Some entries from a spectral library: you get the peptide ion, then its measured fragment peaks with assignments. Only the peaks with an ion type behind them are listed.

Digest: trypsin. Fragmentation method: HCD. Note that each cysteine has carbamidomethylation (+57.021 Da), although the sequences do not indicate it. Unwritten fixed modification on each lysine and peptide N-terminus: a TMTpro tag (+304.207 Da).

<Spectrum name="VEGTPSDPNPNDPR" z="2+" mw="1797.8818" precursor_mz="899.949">
<peaks>
<peak Mz="158.09" height="10" assignment="y1-NH3"/>
<peak Mz="175.12" height="90" assignment="y1"/>
<peak Mz="212.10" height="12" assignment="int(PN)"/>
<peak Mz="254.16" height="23" assignment="y2-H2O"/>
<peak Mz="255.15" height="48" assignment="y2-NH3"/>
<peak Mz="272.17" height="999" assignment="y2"/>
<peak Mz="305.21" height="32" assignment="tag ion"/>
<peak Mz="327.13" height="24" assignment="int(DPN)"/>
<peak Mz="376.29" height="41" assignment="a1"/>
<peak Mz="404.28" height="96" assignment="b1"/>
<peak Mz="533.33" height="57" assignment="b2"/>
<peak Mz="538.23" height="28" assignment="int(PNPND)"/>
<peak Mz="581.27" height="14" assignment="y5-NH3"/>
<peak Mz="590.35" height="34" assignment="b3"/>
<peak Mz="598.29" height="15" assignment="y5"/>
<peak Mz="663.40" height="34" assignment="a4"/>
<peak Mz="673.38" height="12" assignment="b4-H2O"/>
<peak Mz="691.40" height="106" assignment="b4"/>
<peak Mz="792.36" height="15" assignment="y7-NH3"/>
<peak Mz="809.39" height="369" assignment="y7"/>
<peak Mz="875.48" height="11" assignment="b6"/>
<peak Mz="972.50" height="19" assignment="b7-H2O"/>
<peak Mz="990.51" height="181" assignment="b7"/>
<peak Mz="1108.50" height="18" assignment="y10"/>
<peak Mz="1201.60" height="21" assignment="b9"/>
<peak Mz="1266.57" height="11" assignment="y12"/>
<peak Mz="1395.61" height="12" assignment="y13"/>
<peak Mz="1527.73" height="38" assignment="b12"/>
</peaks>
</Spectrum>
Confidence in the match: firm

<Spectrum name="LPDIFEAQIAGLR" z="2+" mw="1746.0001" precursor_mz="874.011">
<peaks>
<peak Mz="120.08" height="47" assignment="imm. F"/>
<peak Mz="158.09" height="24" assignment="y1-NH3"/>
<peak Mz="175.12" height="126" assignment="y1"/>
<peak Mz="200.10" height="17" assignment="int(AQ)"/>
<peak Mz="213.09" height="40" assignment="int(PD)"/>
<peak Mz="277.12" height="34" assignment="int(FE)"/>
<peak Mz="305.21" height="264" assignment="tag ion"/>
<peak Mz="326.17" height="45" assignment="int(PDI)"/>
<peak Mz="328.20" height="25" assignment="y3-NH3"/>
<peak Mz="345.22" height="27" assignment="y3"/>
<peak Mz="390.30" height="420" assignment="a1"/>
<peak Mz="399.23" height="26" assignment="y4-NH3"/>
<peak Mz="416.26" height="46" assignment="y4"/>
<peak Mz="418.30" height="753" assignment="b1"/>
<peak Mz="473.24" height="23" assignment="int(PDIF)"/>
<peak Mz="476.21" height="19" assignment="int(FEAQ)"/>
<peak Mz="529.35" height="32" assignment="y5"/>
<peak Mz="602.28" height="44" assignment="int(PDIFE)"/>
<peak Mz="630.38" height="146" assignment="b3"/>
<peak Mz="657.41" height="29" assignment="y6"/>
<peak Mz="673.32" height="41" assignment="int(PDIFEA)"/>
<peak Mz="728.44" height="220" assignment="y7"/>
<peak Mz="743.46" height="106" assignment="b4"/>
<peak Mz="857.48" height="49" assignment="y8"/>
<peak Mz="890.53" height="40" assignment="b5"/>
<peak Mz="1004.55" height="95" assignment="y9"/>
<peak Mz="1019.57" height="46" assignment="b6"/>
<peak Mz="1090.61" height="39" assignment="b7"/>
<peak Mz="1117.64" height="457" assignment="y10"/>
<peak Mz="1215.64" height="23" assignment="y11-NH3"/>
<peak Mz="1218.67" height="34" assignment="b8"/>
<peak Mz="1232.66" height="45" assignment="y11"/>
<peak Mz="1312.69" height="24" assignment="y12-NH3"/>
<peak Mz="1329.72" height="999" assignment="y12"/>
</peaks>
</Spectrum>
Confidence in the match: firm

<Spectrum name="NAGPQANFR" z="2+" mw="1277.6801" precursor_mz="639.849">
<peaks>
<peak Mz="112.09" height="135" assignment="imm. R-NH3"/>
<peak Mz="120.08" height="258" assignment="imm. F"/>
<peak Mz="158.09" height="249" assignment="y1-NH3"/>
<peak Mz="175.12" height="769" assignment="y1"/>
<peak Mz="226.12" height="379" assignment="int(AGP)"/>
<peak Mz="283.14" height="128" assignment="int(GPQ)"/>
<peak Mz="297.16" height="128" assignment="int(PQA)"/>
<peak Mz="305.16" height="211" assignment="y2-NH3"/>
<peak Mz="305.21" height="247" assignment="tag ion"/>
<peak Mz="322.19" height="173" assignment="y2"/>
<peak Mz="354.18" height="141" assignment="int(AGPQ)"/>
<peak Mz="391.26" height="101" assignment="a1"/>
<peak Mz="411.20" height="120" assignment="int(PQAN)"/>
<peak Mz="419.20" height="255" assignment="y3-NH3"/>
<peak Mz="419.26" height="536" assignment="b1"/>
<peak Mz="436.23" height="115" assignment="y3"/>
<peak Mz="462.30" height="107" assignment="a2"/>
<peak Mz="490.29" height="312" assignment="b2"/>
<peak Mz="507.27" height="172" assignment="y4"/>
<peak Mz="547.32" height="999" assignment="b3"/>
<peak Mz="631.33" height="190" assignment="parent-NH3(2+)"/>
<peak Mz="715.35" height="149" assignment="y6-NH3"/>
<peak Mz="732.38" height="243" assignment="y6"/>
<peak Mz="744.43" height="86" assignment="a5"/>
<peak Mz="772.37" height="153" assignment="y7-NH3"/>
<peak Mz="772.43" height="239" assignment="b5"/>
<peak Mz="789.40" height="471" assignment="y7"/>
<peak Mz="860.44" height="428" assignment="y8"/>
<peak Mz="957.51" height="104" assignment="b7"/>
</peaks>
</Spectrum>
Confidence in the match: firm

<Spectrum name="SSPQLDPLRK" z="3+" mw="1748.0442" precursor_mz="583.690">
<peaks>
<peak Mz="305.21" height="199" assignment="tag ion"/>
<peak Mz="367.25" height="73" assignment="int(PLR)"/>
<peak Mz="392.25" height="141" assignment="b1"/>
<peak Mz="400.77" height="82" assignment="y4-NH3(2+)"/>
<peak Mz="409.28" height="999" assignment="y4(2+)"/>
<peak Mz="451.29" height="43" assignment="a2"/>
<peak Mz="451.32" height="272" assignment="y1"/>
<peak Mz="454.23" height="67" assignment="int(PQLD)"/>
<peak Mz="461.27" height="62" assignment="b2-H2O"/>
<peak Mz="479.28" height="254" assignment="b2"/>
<peak Mz="590.39" height="65" assignment="y2-NH3"/>
<peak Mz="635.90" height="48" assignment="y8(2+)"/>
<peak Mz="704.39" height="140" assignment="b4"/>
<peak Mz="800.53" height="96" assignment="y4-NH3"/>
<peak Mz="817.47" height="47" assignment="b5"/>
<peak Mz="817.56" height="202" assignment="y4"/>
<peak Mz="932.50" height="483" assignment="b6"/>
<peak Mz="1270.78" height="43" assignment="y8"/>
</peaks>
</Spectrum>
Confidence in the match: firm

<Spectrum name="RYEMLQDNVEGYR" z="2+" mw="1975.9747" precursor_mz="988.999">
<peaks>
<peak Mz="112.09" height="168" assignment="imm. R-NH3"/>
<peak Mz="136.08" height="204" assignment="imm. Y"/>
<peak Mz="158.09" height="180" assignment="y1-NH3"/>
<peak Mz="175.12" height="789" assignment="y1"/>
<peak Mz="305.21" height="236" assignment="tag ion"/>
<peak Mz="321.16" height="93" assignment="y2-NH3"/>
<peak Mz="378.18" height="108" assignment="y3-NH3"/>
<peak Mz="395.20" height="711" assignment="y3"/>
<peak Mz="461.32" height="220" assignment="b1"/>
<peak Mz="620.82" height="113" assignment="b7(2+)"/>
<peak Mz="621.32" height="114" assignment="b7(2+) M+1"/>
<peak Mz="677.84" height="203" assignment="b8(2+)"/>
<peak Mz="678.34" height="231" assignment="b8(2+) M+1"/>
<peak Mz="720.33" height="117" assignment="y6-NH3"/>
<peak Mz="736.40" height="115" assignment="b3-NH3"/>
<peak Mz="737.36" height="999" assignment="y6"/>
<peak Mz="753.42" height="184" assignment="b3"/>
<peak Mz="980.49" height="432" assignment="parent-NH3(2+)"/>
<peak Mz="1240.63" height="514" assignment="b7"/>
<peak Mz="1241.64" height="643" assignment="b7 M+1"/>
<peak Mz="1516.67" height="90" assignment="y12"/>
<peak Mz="1582.79" height="103" assignment="b10"/>
<peak Mz="1583.79" height="184" assignment="b10 M+1"/>
</peaks>
</Spectrum>
Confidence in the match: firm